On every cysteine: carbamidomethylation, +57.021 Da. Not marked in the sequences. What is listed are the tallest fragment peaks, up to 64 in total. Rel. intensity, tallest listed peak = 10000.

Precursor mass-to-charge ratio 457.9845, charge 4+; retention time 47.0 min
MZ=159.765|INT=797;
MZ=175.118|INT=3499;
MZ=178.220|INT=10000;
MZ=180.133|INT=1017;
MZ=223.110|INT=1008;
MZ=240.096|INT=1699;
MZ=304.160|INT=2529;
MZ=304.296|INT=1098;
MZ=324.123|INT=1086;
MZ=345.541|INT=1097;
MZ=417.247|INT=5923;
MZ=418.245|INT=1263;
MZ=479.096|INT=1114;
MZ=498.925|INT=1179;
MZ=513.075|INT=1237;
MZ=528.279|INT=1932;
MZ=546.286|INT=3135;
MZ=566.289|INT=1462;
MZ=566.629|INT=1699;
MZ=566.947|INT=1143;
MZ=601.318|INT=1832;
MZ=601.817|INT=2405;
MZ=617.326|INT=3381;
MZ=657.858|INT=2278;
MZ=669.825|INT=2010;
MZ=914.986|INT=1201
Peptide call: QQEELDRK[+114.0429]AAELER
Est. probability: 99%
Mods: a diglycine remnant of ubiquitin on K8; Elemental formula: C74H125N25O29; Error: +0.8 ppm; Intensity explained: 50%; Backbone bonds with an ion: 7 of 13; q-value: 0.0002; Protein match: Secretory carrier-associated membrane protein 2 (SCAMP2, O15127); Residues: 88-101; Taxon: Homo sapiens; Precursor neutral mass: 1827.909 Da; Order not shown by the fragments: Q1-E4, D6-A9
Assigned peaks: 175.12 -> y1, 304.16 -> y2, 417.25 -> y3, 546.29 -> y4, 617.33 -> y5, 601.32 -> y9 2+, 657.86 -> y10 2+, 528.28 -> y4-H2O, 240.10 -> b2-NH3, 601.82 -> y9 2+ iso1

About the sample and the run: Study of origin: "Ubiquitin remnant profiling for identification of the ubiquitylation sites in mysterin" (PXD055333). Species of origin: Homo sapiens. Recorded for this sample: strain: HEK293T; material: cells; genotype: mysterin RING finger and RZ finger mutant (H4014N/H4509A) overexpression; extract: K-ε-GG ubiquitin remnant peptide enrichment. Protease for the digest: trypsin. Instrument: Orbitrap Fusion Lumos, HCD.